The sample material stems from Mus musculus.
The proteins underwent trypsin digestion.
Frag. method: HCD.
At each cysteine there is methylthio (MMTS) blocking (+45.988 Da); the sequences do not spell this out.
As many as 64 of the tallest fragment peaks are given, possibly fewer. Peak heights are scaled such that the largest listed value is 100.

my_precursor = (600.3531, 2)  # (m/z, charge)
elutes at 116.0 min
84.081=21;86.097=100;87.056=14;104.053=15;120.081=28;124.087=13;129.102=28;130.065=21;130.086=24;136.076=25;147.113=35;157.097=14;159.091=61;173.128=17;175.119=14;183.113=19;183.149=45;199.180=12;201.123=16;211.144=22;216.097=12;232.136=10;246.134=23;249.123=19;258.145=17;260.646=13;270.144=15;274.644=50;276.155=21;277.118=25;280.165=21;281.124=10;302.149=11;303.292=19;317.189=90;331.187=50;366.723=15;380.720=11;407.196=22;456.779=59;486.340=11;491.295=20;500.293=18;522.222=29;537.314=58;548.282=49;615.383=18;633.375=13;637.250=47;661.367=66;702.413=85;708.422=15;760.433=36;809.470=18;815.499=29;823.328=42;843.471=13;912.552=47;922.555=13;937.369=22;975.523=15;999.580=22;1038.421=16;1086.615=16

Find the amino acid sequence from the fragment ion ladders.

A neutral mass of 1198.692 Da follows from the precursor at m/z 600.3531 with charge 2+.

y series, read from the C-terminus, starting from water plus a proton (19.018):
y1 175.119: +156.101 = R
y? 486.340: +311.221 = an unresolved gap
y? 615.383: +129.043 = E
y? 702.413: +87.030 = S
y? 815.499: +113.086 = L/I
y? 912.552: +97.053 = P
y? 999.580: +87.028 = S
y? 1086.615: +87.035 = S
Last y ion to MH+: 113.08 = L/I

Partial sequence: LSSPLSE<gap 311.221>R. Any L could be I.

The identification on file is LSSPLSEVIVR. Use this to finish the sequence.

311.221 = VIV (calculated 311.221)
The whole peptide comes to 1198.692 Da, against 1198.692 measured.

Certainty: 0.99
Assignments:
y1+ 175.119
y4+ 486.340
y5+ 615.383
y6+ 702.413
y7+ 815.499
y8+ 912.552
y8++ 456.779
y9+ 999.580
y9++ 500.293
y10+ 1086.615
b2+ 201.123
y9-H2O++ 491.295
b2-H2O+ 183.113
b3-H2O+ 270.144
a2+ 173.128
imm L/I 86.097